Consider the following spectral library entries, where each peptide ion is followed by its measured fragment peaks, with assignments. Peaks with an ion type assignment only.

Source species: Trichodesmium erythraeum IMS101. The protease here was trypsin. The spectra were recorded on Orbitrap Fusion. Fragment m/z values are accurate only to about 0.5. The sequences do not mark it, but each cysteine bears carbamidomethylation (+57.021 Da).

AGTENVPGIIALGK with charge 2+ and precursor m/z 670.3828
mz:204.16 ab:112 [y2]
mz:212.08 ab:56 [b3-H2O]
mz:230.15 ab:62 [b3]
mz:317.20 ab:93 [y3]
mz:341.06 ab:65 [b4-H2O]
mz:388.30 ab:198 [y4]
mz:455.16 ab:80 [b5-H2O]
mz:456.18 ab:90 [b5-NH3]
mz:473.18 ab:53 [b5]
mz:501.29 ab:95 [y5]
mz:554.21 ab:56 [b6-H2O]
mz:555.28 ab:72 [b6-NH3]
mz:572.24 ab:88 [b6]
mz:768.47 ab:999 [y8]
mz:769.49 ab:349 [y8 isotope]
mz:867.54 ab:99 [y9]
mz:868.56 ab:52 [y9 isotope]
mz:981.57 ab:65 [y10]
ID confidence: high